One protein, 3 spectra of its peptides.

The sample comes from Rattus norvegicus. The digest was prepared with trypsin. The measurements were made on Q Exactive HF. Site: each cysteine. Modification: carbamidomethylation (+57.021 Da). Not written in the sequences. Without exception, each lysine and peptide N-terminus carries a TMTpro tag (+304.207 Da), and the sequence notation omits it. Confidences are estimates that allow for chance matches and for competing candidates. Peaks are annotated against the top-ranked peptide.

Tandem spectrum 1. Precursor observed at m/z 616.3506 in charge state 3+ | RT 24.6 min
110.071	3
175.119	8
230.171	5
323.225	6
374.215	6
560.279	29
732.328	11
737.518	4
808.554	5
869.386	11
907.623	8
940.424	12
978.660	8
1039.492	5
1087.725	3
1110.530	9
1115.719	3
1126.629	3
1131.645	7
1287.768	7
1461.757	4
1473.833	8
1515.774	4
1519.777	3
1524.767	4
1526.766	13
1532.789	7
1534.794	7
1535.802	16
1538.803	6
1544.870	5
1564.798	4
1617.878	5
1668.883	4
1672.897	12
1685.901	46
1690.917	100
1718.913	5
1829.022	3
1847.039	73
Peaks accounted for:
110.071 immonium H
175.119 y1
374.215 y3
560.279 y5
732.328 y7
737.518 b1
808.554 b2
869.386 y8
907.623 b3
940.424 y9
978.660 b4
1039.492 y10
1087.725 a5
1110.530 y11
1115.719 b5
1287.768 b7
1473.833 b9
1544.870 b10
1847.039 precursor
Possible sequences: {"KAVAHGDGEAQR": "99%"}

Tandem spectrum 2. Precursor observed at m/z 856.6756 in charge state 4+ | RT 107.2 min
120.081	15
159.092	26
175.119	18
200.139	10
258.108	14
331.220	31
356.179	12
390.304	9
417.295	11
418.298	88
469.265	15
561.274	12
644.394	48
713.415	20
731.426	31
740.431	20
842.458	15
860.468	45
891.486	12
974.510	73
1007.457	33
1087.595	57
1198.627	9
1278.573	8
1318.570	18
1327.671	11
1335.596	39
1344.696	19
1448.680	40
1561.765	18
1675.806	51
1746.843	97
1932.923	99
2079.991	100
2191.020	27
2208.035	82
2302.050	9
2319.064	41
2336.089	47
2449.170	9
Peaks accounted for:
120.081 immonium F
159.092 immonium W
175.119 y1
258.108 QE internal
331.220 y2
390.304 a1
418.298 b1
561.274 y4
644.394 b3
713.415 b4-H2O
731.426 b4
842.458 b5-H2O
860.468 b5
974.510 b6
1007.457 y8
1087.595 b7
1198.627 b8-NH3
1278.573 y11
1318.570 y12-NH3
1327.671 b9-NH3
1335.596 y12
1344.696 b9
1448.680 y13
1561.765 y14
1675.806 y15
1746.843 y16
1932.923 y17
2079.991 y18
2191.020 y19-H2O
2319.064 y20-H2O
Possible sequences: {"LPESENLQEFWANLIGGVDMVTDDDRR": "99%"}

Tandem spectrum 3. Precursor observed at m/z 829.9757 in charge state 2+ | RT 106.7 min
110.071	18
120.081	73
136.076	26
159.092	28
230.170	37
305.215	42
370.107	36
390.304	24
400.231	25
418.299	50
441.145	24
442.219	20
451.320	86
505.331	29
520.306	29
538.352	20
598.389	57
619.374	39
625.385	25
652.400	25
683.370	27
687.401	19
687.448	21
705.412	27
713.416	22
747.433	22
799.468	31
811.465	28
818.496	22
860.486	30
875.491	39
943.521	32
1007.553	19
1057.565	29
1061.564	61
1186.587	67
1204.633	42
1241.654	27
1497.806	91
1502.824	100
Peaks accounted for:
120.081 immonium F
305.215 tag ion
390.304 a1
418.299 b1
451.320 y1
505.331 b2
598.389 y2
652.400 b3
713.416 y3
799.468 b4
860.486 y4
1007.553 y5
1061.564 b6
1241.654 y7
Possible sequences: {"LSFFFDFK": "99%"}

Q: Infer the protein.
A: Fatty acid synthase (Fasn, P12785).